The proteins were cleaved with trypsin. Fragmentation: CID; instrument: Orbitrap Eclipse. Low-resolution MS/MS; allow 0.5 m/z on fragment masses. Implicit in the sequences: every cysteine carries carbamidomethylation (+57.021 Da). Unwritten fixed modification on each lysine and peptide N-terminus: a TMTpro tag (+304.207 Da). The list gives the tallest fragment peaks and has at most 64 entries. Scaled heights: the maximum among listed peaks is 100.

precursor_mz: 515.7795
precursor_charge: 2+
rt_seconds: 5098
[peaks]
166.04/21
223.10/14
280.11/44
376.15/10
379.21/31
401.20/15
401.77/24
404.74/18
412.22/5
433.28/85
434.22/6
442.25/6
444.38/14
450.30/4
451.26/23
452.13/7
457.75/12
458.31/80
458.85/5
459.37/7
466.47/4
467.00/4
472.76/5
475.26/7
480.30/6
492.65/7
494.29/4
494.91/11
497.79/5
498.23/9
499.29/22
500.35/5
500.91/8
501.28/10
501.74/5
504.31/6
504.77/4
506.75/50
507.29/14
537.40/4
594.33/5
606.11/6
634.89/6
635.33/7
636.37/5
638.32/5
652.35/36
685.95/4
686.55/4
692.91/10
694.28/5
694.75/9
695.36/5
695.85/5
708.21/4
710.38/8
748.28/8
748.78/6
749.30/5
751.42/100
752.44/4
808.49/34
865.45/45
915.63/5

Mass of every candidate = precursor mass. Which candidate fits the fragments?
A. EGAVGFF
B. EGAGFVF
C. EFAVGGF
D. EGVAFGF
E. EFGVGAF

(C)
b and y ions with a match: 3 for A, 4 for B, 10 for C, 5 for D and 5 for E.

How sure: confident, 99%
Interpreted peaks: 166.04 y1, 223.10 y2, 280.11 y3, 379.21 y4, 434.22 b1, 450.30 y5, 506.75 p-H2O++, 652.35 b3, 751.42 b4, 752.44 b4 13C, 808.49 b5, 865.45 b6